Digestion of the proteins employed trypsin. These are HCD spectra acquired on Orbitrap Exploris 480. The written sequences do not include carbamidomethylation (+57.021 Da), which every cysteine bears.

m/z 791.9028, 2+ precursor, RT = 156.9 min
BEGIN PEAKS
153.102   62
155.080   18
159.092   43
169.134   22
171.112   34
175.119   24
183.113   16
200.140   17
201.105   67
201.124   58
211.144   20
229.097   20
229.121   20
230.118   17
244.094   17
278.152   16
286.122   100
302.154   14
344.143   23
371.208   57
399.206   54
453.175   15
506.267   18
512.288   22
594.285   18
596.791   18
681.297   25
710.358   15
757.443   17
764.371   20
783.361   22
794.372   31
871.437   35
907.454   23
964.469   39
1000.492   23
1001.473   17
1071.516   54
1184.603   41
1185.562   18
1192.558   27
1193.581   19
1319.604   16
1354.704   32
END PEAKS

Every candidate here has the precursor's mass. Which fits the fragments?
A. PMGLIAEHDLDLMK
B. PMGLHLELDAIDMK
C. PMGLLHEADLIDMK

Result: A, PMGLIAEHDLDLMK. For the b and y ions, the match counts are 14 for A, 7 for B and 10 for C.

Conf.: 99%
Labelled peaks: 171.112: int. GL, 201.105: a2, 201.124: int. DL-CO, 229.097: b2, 229.121: int. DL, 278.152: y2, 286.122: b3, 302.154: int. MGL, 344.143: int. DLD, 371.208: a4, 399.206: b4, 453.175: int. AEHD, 506.267: y4, 512.288: b5, 596.791: b11++, 871.437: y7, 964.469: b9, 1000.492: y8, 1071.516: y9, 1184.603: y10, 1192.558: b11, 1354.704: y12